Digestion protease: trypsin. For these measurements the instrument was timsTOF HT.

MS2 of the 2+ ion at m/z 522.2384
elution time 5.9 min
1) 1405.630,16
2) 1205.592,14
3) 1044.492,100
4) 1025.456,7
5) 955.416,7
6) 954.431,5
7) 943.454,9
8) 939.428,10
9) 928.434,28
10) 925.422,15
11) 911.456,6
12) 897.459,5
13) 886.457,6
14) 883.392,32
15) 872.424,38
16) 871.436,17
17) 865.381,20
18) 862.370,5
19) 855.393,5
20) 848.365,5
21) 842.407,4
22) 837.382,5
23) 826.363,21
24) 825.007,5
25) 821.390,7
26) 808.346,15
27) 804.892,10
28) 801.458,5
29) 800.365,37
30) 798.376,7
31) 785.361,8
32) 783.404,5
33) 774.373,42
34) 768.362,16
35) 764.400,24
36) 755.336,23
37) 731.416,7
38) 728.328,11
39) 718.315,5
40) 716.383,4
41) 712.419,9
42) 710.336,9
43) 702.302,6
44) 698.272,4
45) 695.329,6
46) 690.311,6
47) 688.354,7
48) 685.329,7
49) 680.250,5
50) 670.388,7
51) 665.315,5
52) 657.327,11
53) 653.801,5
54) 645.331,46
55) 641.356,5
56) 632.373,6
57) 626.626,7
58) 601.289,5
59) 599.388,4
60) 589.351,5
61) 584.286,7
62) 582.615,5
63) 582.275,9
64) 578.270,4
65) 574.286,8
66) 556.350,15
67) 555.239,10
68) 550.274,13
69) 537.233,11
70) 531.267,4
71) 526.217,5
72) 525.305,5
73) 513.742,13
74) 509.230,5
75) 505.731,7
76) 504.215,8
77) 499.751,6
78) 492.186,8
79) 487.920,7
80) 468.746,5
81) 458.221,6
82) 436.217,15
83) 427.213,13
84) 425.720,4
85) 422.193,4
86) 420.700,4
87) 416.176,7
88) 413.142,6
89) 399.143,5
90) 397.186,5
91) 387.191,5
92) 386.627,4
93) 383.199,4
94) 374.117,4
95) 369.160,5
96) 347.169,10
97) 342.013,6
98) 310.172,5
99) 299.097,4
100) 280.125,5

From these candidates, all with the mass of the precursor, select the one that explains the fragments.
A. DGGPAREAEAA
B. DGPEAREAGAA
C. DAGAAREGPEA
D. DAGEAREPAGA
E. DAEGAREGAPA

B = DGPEAREAGAA.

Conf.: 0.99
Assigned peaks:
574.286  y6+
645.331  y7+
774.373  y8+
871.436  y9+
436.217  y9++
928.434  y10+
755.336  b7+
826.363  b8+
883.392  b9+
954.431  b10+
427.213  y9-H2O++
369.160  b7-H2O++
808.346  b8-H2O+
865.381  b9-H2O+
798.376  a8+
855.393  a9+